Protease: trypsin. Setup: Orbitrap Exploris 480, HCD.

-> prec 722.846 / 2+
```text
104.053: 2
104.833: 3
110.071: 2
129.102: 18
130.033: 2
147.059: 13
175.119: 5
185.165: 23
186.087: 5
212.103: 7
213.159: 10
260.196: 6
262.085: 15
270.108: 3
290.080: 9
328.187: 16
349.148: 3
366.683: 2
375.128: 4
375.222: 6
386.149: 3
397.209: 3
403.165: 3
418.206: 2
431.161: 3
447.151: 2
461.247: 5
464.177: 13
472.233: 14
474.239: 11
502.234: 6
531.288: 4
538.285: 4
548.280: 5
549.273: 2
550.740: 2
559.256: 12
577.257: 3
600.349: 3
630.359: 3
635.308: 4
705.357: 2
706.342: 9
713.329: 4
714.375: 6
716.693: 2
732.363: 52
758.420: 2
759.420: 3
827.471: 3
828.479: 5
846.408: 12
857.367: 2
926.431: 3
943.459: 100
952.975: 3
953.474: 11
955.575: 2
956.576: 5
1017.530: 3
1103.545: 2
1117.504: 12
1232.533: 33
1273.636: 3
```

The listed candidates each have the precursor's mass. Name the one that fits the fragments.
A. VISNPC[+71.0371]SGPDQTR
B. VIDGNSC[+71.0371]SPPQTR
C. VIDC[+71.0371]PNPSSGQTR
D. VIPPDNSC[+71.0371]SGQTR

VIDC[+71.0371]PNPSSGQTR, listed as C.

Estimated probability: 0.90
Assigned peaks: 175.119 y1, 185.165 a2, 186.087 int(GQ), 212.103 int(PN), 213.159 b2, 262.085 int(DC[+71.0371]-CO), 290.080 int(DC[+71.0371]), 328.187 b3, 366.683 y7++, 386.149 int(C[+71.0371]PN), 403.165 int(IDC[+71.0371]), 461.247 y4, 472.233 y9++, 474.239 a4, 502.234 b4, 548.280 y5, 550.740 y10-NH3++, 559.256 y10++, 635.308 y6, 713.329 b6, 732.363 y7, 846.408 y8, 926.431 y9-NH3, 943.459 y9, 1117.504 y10, 1232.533 y11